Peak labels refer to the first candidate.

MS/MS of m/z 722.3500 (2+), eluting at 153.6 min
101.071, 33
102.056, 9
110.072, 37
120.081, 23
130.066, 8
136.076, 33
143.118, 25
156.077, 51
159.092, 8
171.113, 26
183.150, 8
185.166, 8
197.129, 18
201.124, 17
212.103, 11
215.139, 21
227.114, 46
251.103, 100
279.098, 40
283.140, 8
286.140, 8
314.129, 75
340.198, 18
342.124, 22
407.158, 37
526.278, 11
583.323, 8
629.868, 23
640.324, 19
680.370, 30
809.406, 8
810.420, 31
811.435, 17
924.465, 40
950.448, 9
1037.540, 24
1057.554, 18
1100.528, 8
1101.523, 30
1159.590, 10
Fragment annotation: y1 +H at 156.077, y2 +A at 227.114, y3 +L at 340.198, y4 +W at 526.278, y5 +N at 640.324, y7 +GL at 810.420, y8 +N at 924.465, b2 +DY at 279.098, b3 +Q at 407.158, a2 at 251.103, int GL-CO at 143.118, int GL at 171.113, immonium Q at 101.071, immonium H at 110.072, immonium Y at 136.076, immonium W at 159.092
Suggested sequence: DYQLNGLNWLAH
Chance of being right: 90%
Elemental formula: C66H94N18O19; Mass error: -6.1 ppm; Explained intensity: 57%; Cleavages seen: 9 of 11; From protein: Chromodomain-helicase-DNA-binding protein 1 (CHD1, O14646); Position in protein: 483-494; Organism: Homo sapiens

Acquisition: The sample was prepared from Homo sapiens. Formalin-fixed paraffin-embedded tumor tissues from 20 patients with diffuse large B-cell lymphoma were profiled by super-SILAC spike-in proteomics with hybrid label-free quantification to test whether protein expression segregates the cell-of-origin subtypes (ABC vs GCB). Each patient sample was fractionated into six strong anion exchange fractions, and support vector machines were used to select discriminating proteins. Experimental condition: material: formalin-fixed paraffin-embedded tumor tissue; clinical group: diffuse large B-cell lymphoma; mixed: patient tumor and super-SILAC cell line standard; extract: tryptic peptides, strong anion exchange fractionation. Precursor fragmentation: HCD.